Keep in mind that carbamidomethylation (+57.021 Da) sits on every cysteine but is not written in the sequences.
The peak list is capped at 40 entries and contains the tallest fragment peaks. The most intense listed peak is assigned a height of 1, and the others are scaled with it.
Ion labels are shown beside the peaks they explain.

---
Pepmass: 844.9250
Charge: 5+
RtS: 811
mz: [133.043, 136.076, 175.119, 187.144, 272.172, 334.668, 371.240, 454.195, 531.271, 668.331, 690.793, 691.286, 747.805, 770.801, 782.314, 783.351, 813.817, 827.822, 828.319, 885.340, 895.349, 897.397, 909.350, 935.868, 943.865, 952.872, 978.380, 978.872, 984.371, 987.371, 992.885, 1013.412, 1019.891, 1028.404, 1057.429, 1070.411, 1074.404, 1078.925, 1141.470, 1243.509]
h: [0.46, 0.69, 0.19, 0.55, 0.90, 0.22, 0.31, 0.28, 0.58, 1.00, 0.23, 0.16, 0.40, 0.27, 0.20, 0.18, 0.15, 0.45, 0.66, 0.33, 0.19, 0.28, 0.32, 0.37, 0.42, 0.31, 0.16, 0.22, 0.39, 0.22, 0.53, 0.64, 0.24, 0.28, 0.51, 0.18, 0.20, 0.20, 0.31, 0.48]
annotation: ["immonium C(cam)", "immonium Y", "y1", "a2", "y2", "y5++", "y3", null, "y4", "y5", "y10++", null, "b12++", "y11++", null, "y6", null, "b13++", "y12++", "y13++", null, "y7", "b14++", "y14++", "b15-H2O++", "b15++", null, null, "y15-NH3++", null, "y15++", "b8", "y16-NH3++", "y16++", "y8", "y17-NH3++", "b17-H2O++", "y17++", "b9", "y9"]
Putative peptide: TLDHDRCDQHTDCYSCTANTNDCHWCNDHCVPR (99%)
Chemical formula: C165H242N58O62S6
Calculated mass: 4219.5891 Da
Precursor mass error: -0.1 ppm
Source protein: Attractin (ATRN, O75882)
Position in protein: 698-730
Measured neutral mass: 4219.589 Da

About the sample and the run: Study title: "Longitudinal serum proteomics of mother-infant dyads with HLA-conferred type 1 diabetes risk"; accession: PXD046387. This one is from Homo sapiens. Sample conditions: material: serum; clinical group: HLA-conferred type 1 diabetes risk; time: time of delivery. Protease for the digest: trypsin. Acquisition: HCD on Q Exactive HF.